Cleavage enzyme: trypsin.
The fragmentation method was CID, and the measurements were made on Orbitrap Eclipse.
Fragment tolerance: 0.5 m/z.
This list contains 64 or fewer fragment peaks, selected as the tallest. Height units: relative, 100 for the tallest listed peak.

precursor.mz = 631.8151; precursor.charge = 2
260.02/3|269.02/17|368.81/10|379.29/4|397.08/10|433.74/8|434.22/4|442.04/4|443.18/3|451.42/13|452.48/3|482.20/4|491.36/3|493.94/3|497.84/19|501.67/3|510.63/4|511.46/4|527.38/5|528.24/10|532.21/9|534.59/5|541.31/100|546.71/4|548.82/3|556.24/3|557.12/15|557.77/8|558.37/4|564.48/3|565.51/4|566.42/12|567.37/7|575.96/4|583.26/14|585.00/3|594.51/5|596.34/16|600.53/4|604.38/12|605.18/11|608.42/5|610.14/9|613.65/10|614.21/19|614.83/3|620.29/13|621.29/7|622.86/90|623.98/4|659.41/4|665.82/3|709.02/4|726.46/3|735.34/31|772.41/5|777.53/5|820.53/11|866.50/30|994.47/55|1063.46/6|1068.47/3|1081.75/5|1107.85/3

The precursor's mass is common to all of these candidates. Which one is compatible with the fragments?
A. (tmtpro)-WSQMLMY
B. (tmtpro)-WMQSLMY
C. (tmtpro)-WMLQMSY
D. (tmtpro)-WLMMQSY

Candidate D, (tmtpro)-WLMMQSY. b and y ions matched: 4 for A, 3 for B, 7 for C and 11 for D.

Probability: 99%
Ion assignments:
* 269.02 = y2 +SY
* 397.08 = y3 +Q
* 528.24 = y4 +M
* 772.41 = y6 +LM
* 491.36 = b1 +(tmtpro)-W
* 604.38 = b2 +L
* 735.34 = b3 +M
* 866.50 = b4 +M
* 994.47 = b5 +Q
* 1063.46 = b6-H2O
* 622.86 = precursor-H2O++